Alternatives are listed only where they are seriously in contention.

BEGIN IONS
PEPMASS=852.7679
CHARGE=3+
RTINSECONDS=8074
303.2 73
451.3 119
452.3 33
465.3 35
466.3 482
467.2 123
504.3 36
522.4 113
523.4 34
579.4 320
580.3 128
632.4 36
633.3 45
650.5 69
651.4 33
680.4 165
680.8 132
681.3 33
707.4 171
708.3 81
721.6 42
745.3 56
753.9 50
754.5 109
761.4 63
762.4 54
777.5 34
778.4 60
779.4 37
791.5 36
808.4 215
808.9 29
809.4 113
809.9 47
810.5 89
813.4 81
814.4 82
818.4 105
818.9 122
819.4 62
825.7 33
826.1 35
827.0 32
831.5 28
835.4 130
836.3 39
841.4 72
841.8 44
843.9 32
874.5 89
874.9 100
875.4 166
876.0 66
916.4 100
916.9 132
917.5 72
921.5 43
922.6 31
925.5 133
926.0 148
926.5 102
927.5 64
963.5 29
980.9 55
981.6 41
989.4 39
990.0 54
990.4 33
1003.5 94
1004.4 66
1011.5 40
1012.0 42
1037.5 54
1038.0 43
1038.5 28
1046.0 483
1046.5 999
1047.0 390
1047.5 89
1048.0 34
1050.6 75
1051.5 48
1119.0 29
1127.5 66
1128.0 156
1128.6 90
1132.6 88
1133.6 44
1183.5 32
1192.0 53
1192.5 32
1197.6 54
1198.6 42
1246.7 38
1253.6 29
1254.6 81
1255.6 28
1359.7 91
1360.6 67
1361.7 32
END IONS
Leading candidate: [TMTpro]-QAQELEENLM[Oxidation]ELTQIYQR
Certainty: 0.99
Lower-ranked matches: nothing close
Monoisotopic mass: 2555.2862 Da
Precursor error: -1.7 ppm
Backbone bonds with an ion: 15 of 17
Source protein: Apolipoprotein L3 (APOL3, O95236)
Location: 378-395
Observed mass: 2555.282 Da
Residues the ladder does not order: Q1-A2, Q17-R18
Matched peaks:
  303.2 y2+
  466.3 y3+
  467.2 y3+ isotope
  504.3 b2+
  579.4 y4+
  580.3 y4+ isotope
  632.4 b3+
  680.4 b9++
  707.4 y5+
  708.3 y5+ isotope
  753.9 b10++
  761.4 b4+
  777.5 y12++
  791.5 y6-NH3+
  808.4 y6+
  818.4 b11++
  874.5 b5+
  875.4 b12++
  916.4 b13-H2O++
  921.5 y7+
  922.6 y7+ isotope
  925.5 b13++
  1003.5 b6+
  1004.4 b6+ isotope
  1046.5 b15++
  1050.6 y8+
  1051.5 y8+ isotope
  1128.0 b16++
  1132.6 b7+
  1133.6 b7+ isotope
  1197.6 y9+
  1198.6 y9+ isotope
  1246.7 b8+
  1359.7 b9+
  1360.6 b9+ isotope

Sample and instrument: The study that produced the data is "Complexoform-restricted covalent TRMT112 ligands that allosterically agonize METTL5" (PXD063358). Sample: Homo sapiens. Sample details: strain: Ramos; material: cells; extract: streptavidin enrichment of probe-labelled proteins (protein-directed ABPP); method: TMT multiplex, MS3, Orbitrap; multiplexed conditions: DMSO or competitors FWG-1A, FWG-1B, FWG-2A, FWG-2B (50 µM, 3 h) followed by alkyne probes FWG-3A, FWG-3B, FWG-4A, FWG-4B (10 µM, 1 h); fraction: 06. Proteins were digested with trypsin. MS2 fragmentation method: CID. Fragment tolerance: 0.5 m/z.